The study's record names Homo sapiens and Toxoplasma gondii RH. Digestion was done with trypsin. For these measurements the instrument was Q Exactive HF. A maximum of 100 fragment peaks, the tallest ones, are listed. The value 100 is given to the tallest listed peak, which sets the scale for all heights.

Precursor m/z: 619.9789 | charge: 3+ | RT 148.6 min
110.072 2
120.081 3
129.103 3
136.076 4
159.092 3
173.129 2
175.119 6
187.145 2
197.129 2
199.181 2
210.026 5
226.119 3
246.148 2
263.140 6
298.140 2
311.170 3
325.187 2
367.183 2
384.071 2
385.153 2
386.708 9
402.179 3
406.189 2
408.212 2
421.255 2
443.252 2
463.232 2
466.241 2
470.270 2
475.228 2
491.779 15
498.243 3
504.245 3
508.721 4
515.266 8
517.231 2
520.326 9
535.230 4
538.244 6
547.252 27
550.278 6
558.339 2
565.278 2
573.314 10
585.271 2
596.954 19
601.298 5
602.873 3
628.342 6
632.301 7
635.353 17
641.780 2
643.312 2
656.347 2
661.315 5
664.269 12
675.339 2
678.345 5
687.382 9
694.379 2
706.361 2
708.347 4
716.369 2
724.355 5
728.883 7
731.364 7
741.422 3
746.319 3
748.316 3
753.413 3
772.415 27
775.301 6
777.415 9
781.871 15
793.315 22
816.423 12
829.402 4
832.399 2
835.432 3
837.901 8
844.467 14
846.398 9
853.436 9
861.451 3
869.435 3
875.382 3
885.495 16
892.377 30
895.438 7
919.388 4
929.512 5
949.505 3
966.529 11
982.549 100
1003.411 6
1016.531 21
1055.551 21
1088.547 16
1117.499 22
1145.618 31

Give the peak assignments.
175.12 (y1); 199.18 (a2); 406.19 (y3); 498.24 (b4-NH3); 515.27 (b4); 535.23 (y4); 628.34 (b5); 664.27 (y5); 741.42 (b6); 775.30 (y6-H2O); 793.32 (y6); 892.38 (y7); 949.51 (b8-NH3); 966.53 (b8); 1003.41 (y8-NH3); 1117.50 (y9)

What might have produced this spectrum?
LIQC(cam)LLPQVEEEC(cam)AR (confidence 0.99)

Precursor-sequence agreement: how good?
The calculated m/z equals 619.9781; accordingly, the error equals +1.3 ppm.